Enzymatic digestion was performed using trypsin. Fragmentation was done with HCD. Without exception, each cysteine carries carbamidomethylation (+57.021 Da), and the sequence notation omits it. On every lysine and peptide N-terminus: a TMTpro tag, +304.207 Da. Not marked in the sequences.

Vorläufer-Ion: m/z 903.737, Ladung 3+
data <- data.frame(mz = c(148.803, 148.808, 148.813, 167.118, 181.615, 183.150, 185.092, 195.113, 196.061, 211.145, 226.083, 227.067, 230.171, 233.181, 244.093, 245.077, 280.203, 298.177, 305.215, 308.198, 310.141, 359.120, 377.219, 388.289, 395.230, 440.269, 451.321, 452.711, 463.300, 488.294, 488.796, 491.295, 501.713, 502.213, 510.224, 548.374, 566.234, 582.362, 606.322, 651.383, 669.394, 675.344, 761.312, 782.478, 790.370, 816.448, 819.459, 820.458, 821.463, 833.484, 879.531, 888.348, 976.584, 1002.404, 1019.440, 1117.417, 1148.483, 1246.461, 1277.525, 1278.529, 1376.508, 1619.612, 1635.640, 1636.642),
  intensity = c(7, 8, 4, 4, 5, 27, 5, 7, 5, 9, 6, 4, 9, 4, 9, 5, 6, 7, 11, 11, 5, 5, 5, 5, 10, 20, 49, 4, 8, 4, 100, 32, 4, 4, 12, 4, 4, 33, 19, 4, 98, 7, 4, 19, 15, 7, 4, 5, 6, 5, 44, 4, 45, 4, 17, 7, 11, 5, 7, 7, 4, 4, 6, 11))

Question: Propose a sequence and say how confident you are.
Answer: WDS(ph)DNDEENEDPPISMK, probability 0.99

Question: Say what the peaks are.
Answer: y1 at 451.321 | y2 at 582.362 | y3 at 669.394 | y4 at 782.478 | y5 at 879.531 | y5^2 at 440.269 | y6 at 976.584 | y6^2 at 488.796 | b1 at 491.295 | b2 at 606.322 | b4 at 888.348 | b6 at 1117.417 | b7 at 1246.461 | y3-H2O at 651.383 | b3-H3PO4 at 675.344 | b4-H3PO4 at 790.370 | b6-H3PO4 at 1019.440 | b7-H3PO4 at 1148.483 | b8-H3PO4 at 1277.525 | b11-H3PO4 at 1635.640 | a1 at 463.300 | internal-PP-CO at 167.118 | internal-PI-CO at 183.150 | internal-PP at 195.113 | internal-PI at 211.145 | internal-EN-H2O at 226.083 | internal-DE-H2O at 227.067 | internal-EN at 244.093 | internal-DE at 245.077 | internal-PIS at 298.177 | internal-PPI at 308.198 | internal-DPP at 310.141 | internal-NDE at 359.120 | internal-PPIS at 395.230 | cleaved tag at 305.215 | b8-H3PO4 13C at 1278.529

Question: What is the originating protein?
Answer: DmX-like protein 1 (Dmxl1, Q6PNC0), residues 1963 to 1979.

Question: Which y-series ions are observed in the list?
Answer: y1, y2, y3, y4, y5 and y6.

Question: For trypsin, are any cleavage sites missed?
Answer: None present.